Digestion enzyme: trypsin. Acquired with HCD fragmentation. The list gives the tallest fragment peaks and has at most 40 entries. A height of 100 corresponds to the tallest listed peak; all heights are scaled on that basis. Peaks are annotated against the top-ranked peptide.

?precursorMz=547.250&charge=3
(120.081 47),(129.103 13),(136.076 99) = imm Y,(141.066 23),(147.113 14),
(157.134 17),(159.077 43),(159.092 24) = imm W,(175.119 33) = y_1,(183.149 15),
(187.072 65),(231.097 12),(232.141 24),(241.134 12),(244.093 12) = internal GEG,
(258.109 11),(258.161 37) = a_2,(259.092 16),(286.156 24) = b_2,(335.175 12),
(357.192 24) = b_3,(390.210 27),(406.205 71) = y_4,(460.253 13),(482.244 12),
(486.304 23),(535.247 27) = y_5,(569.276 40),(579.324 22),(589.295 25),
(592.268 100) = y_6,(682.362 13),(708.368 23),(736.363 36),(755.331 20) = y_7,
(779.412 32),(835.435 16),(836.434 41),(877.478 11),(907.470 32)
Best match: WVAIGDENYGEGSSR
Confidence: near certain, 99%
Modified residues: none
Calculated monoisotopic mass: 1638.7274 Da
Backbone bonds with an ion: 7 of 14
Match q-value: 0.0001
Stretches of unproven order: W1-V2, I4-N8, G12-S14